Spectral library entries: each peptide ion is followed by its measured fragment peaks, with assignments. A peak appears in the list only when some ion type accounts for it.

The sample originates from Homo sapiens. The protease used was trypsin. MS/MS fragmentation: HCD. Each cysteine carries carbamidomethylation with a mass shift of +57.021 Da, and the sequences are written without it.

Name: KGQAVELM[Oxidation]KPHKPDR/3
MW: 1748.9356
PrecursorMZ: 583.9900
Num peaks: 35
175.12 44 y1
186.09 11 internal-GQ
186.13 5 b2
235.12 4 internal-PH
257.13 10 internal-GQA
297.16 6 b3-17
375.21 35 y6^2
385.22 4 b4
387.20 30 y3
439.26 5 y7^2
484.30 9 b5
515.30 21 y4
562.66 100 p-64^3
569.32 10 y9^2
577.99 13 p-18^3
578.32 44 p-17^3
613.34 5 b6
633.85 11 y10^2
651.38 11 y11-64^2
652.36 12 y5
682.38 9 b12^2
683.38 23 y11^2
686.90 16 y12-64^2
718.89 18 y12^2
726.42 9 b7
749.41 58 y6
779.44 31 y14-64^2
782.93 5 y13^2
788.43 14 b14^2
802.93 4 y14-17^2
809.46 4 b8-64
811.43 45 y14^2
873.46 5 b8
877.51 5 y7
960.55 4 y8-64
Est. probability: 99%

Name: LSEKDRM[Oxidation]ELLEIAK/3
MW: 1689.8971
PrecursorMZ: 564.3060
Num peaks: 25
129.10 45 y1-18
130.09 38 y1-17
147.11 48 y1
173.13 30 a2
183.11 6 b2-18
201.12 20 b2
218.15 33 y2
331.23 19 y3
526.61 68 y13^3
542.97 93 p-64^3
558.30 21 p-18^3
558.64 25 p-17^3
573.36 10 y5
616.32 19 b10^2
617.33 22 y10^2
671.84 6 b11-18^2
680.84 58 b11^2
686.44 6 y6
713.89 28 y12-64^2
737.38 20 b12^2
745.89 45 y12^2
757.41 49 y13-64^2
772.90 11 b13^2
789.41 100 y13^2
1296.67 6 b11-64
Est. probability: 99%

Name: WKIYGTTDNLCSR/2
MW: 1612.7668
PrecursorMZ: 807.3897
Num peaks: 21
133.04 3 imm C(cam)
136.08 13 imm Y
159.09 34 imm W
175.12 23 y1
298.15 74 b2-17
315.18 40 b2
410.25 6 b3-18
428.27 50 b3
535.27 6 y4
591.32 8 b4
649.31 26 y5
714.35 19 y12^2
764.34 8 y6
798.38 6 p-18^2
865.38 15 y7
966.43 14 y8
967.43 15 y8 isotope
1023.45 65 y9
1169.49 10 y10-17
1186.51 100 y10
1299.60 87 y11
Est. probability: 99%